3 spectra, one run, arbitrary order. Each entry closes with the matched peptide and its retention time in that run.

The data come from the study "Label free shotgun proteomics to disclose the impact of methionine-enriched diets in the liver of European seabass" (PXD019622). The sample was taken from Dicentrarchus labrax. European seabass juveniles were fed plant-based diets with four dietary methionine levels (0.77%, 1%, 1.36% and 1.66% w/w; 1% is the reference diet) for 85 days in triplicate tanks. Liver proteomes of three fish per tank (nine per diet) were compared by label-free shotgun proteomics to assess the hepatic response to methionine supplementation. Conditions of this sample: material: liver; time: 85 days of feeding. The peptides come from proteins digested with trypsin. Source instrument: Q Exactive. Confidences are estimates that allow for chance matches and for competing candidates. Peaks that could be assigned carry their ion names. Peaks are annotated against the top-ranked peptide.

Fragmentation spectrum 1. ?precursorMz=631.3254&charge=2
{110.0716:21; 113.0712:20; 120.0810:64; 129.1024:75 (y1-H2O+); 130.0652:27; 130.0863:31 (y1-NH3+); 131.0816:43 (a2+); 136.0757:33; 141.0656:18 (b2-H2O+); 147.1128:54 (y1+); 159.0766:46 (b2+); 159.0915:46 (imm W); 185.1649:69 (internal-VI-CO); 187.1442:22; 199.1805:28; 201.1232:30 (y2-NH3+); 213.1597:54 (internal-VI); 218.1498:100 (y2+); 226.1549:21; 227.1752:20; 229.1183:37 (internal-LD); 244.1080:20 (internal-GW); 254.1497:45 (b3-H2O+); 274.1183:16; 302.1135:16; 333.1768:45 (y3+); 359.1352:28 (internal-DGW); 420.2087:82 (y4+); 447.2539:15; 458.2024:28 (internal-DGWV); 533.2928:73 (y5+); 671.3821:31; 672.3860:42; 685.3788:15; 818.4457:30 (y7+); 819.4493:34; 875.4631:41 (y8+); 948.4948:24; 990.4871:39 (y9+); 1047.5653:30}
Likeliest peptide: GTLDGWVISN[Deamidated]AK
Posterior probability: 99%
Also possible: none in contention
Retention time: 95.3 min

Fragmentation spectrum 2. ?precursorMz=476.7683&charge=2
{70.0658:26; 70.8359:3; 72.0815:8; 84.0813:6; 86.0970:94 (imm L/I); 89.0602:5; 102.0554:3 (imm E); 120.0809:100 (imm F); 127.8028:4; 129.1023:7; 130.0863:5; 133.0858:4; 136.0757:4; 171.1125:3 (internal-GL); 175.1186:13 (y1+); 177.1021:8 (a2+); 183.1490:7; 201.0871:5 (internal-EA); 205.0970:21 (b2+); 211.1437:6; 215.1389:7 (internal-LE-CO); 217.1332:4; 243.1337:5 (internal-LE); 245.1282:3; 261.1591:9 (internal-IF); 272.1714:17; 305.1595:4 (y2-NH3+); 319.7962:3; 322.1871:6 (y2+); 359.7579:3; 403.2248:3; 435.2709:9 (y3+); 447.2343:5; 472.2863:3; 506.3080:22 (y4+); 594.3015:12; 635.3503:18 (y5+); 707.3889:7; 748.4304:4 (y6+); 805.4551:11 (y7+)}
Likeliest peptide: FGLEAIFR
Posterior probability: 99%
Also possible: none in contention
Retention time: 115.4 min

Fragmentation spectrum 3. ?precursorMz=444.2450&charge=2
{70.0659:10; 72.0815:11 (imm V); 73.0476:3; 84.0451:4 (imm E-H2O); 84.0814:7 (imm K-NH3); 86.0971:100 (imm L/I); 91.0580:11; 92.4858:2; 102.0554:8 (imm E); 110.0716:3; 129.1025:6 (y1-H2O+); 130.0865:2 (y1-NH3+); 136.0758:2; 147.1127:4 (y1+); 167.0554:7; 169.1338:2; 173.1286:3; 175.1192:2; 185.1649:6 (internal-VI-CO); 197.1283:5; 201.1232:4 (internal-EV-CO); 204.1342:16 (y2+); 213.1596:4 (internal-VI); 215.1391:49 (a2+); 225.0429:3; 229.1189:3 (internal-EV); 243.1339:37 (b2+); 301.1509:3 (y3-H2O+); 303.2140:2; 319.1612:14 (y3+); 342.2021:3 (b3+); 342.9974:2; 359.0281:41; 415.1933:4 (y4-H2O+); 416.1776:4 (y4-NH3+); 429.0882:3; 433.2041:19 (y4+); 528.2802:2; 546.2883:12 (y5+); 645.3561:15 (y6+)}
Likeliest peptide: LEVINN[Deamidated]GK
Posterior probability: 98%
Also possible: none in contention
Retention time: 31.4 min